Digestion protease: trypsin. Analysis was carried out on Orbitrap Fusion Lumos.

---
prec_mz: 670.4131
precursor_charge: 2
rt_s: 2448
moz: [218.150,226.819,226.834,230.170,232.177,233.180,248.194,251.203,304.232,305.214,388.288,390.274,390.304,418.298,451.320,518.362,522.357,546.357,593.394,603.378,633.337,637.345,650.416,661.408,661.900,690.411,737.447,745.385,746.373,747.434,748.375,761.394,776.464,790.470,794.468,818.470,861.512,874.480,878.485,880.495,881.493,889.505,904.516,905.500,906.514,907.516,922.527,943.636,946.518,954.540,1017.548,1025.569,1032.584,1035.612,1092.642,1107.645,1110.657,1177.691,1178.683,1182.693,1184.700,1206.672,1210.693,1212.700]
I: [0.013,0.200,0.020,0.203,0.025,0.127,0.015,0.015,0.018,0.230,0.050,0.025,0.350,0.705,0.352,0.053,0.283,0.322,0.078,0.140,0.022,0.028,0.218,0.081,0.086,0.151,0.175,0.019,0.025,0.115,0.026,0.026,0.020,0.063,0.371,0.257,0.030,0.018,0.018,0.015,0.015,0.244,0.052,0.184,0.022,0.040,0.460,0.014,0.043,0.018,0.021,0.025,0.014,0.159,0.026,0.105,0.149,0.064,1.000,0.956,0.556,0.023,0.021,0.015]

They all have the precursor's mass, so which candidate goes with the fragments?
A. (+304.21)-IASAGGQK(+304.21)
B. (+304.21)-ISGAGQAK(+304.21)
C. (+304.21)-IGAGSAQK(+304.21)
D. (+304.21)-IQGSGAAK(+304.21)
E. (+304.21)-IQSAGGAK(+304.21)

D: (+304.21)-IQGSGAAK(+304.21). Match counts for b and y ions: 4 for A, 8 for B, 10 for C, 14 for D and 8 for E.

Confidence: 0.99
Fragment assignments: 418.298 b1 | 922.527 y7 | 794.468 y6 | 451.320 y1 | 390.304 a1 | 546.357 b2 | 522.357 y2 | 818.470 b6 | 889.505 b7 | 305.214 whole tag | 650.416 y4 | 905.500 y7-17 | 737.447 y5 | 690.411 b4 | 603.378 b3 | 747.434 b5 | 661.900 p-17^2+ | 661.408 p-18^2+ | 593.394 y3 | 790.470 a6 | 518.362 a2 | 904.516 y7-18 | 861.512 a7 | 776.464 y6-18